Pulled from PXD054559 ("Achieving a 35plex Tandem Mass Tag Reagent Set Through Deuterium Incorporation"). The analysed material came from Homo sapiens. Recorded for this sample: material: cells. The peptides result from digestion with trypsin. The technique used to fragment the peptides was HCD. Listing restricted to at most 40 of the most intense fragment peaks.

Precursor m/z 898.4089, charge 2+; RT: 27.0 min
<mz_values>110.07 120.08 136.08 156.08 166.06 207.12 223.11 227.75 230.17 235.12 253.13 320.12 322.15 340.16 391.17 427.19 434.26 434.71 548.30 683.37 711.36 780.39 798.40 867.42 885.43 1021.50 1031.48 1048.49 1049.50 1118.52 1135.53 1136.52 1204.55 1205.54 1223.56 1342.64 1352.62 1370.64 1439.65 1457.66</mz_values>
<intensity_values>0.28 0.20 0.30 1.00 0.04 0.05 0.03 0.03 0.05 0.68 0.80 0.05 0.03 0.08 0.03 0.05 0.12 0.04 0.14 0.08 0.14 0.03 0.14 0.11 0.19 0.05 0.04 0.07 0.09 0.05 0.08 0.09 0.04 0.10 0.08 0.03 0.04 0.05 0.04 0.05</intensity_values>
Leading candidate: [TMTpro]-ENYSSYSSFSSPH 99%
PTMs: a TMTpro tag on the N-terminus | Monoisotopic mass: 1794.8021 Da | Explained intensity: 83% | Backbone bonds with an ion: 11 of 12 | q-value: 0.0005 | Species: Homo sapiens | Specificity: one end was not made by the enzyme | Residues whose order the peaks leave open: S8-F9
Labelled peaks: {"110.07": "imm. H", "120.08": "imm. F", "136.08": "imm. Y", "156.08": "y1", "235.12": "y2-H2O", "253.13": "y2", "322.15": "y3-H2O", "340.16": "y3", "427.19": "y4", "434.26": "b1", "548.30": "b2", "683.37": "a3", "711.36": "b3", "780.39": "b4-H2O", "798.40": "b4", "867.42": "b5-H2O", "885.43": "b5", "1048.49": "b6", "1135.53": "b7", "1136.52": "b7 isotope", "1204.55": "b8-H2O"}